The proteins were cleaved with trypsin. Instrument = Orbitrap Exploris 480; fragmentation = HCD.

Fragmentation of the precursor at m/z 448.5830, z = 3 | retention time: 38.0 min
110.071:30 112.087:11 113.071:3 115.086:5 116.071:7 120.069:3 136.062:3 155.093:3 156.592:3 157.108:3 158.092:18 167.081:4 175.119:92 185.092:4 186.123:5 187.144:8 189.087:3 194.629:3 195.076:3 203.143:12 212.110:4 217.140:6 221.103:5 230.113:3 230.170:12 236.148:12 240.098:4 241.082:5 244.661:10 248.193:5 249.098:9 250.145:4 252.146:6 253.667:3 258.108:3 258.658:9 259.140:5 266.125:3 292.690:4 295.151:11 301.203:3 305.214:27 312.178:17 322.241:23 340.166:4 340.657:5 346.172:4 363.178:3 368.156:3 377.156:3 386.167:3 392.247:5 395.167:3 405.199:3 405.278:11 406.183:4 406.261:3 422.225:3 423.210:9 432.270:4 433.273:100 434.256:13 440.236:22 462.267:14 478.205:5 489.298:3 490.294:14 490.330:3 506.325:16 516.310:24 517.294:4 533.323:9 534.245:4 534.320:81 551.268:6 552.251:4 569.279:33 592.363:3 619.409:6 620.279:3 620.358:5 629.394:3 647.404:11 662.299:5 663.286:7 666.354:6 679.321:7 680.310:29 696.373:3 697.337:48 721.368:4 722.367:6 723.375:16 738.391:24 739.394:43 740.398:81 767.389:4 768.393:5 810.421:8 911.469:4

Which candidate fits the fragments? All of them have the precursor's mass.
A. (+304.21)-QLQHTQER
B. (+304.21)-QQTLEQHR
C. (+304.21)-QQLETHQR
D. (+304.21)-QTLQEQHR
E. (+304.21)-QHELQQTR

D, which is (+304.21)-QTLQEQHR. b and y ions matched: 3 for A, 7 for B, 4 for C, 11 for D and 3 for E.

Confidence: 99%
Annotated peaks: 110.071 is immonium H; 112.087 is immonium R-NH3; 156.592 is y2++; 157.108 is y1-H2O+; 158.092 is y1-NH3+; 175.119 is y1+; 212.110 is y3-NH3++; 230.113 is int. QE-CO; 240.098 is int. QE-H2O; 258.108 is int. QE; 266.125 is int. QH; 295.151 is y2-NH3+; 305.214 is tag ion; 312.178 is y2+; 340.166 is y5-H2O++; 340.657 is y5-NH3++; 368.156 is int. QEQ-H2O; 377.156 is int. EQH-H2O; 386.167 is int. QEQ; 395.167 is int. EQH; 405.278 is a1+; 422.225 is y3-H2O+; 423.210 is y3-NH3+; 433.273 is b1+; 440.236 is y3+; 506.325 is a2+; 516.310 is b2-H2O+; 517.294 is b2-NH3+; 534.320 is b2+; 551.268 is y4-H2O+; 552.251 is y4-NH3+; 569.279 is y4+; 619.409 is a3+; 629.394 is b3-H2O+; 647.404 is b3+; 679.321 is y5-H2O+; 680.310 is y5-NH3+; 697.337 is y5+; 810.421 is y6+; 911.469 is y7+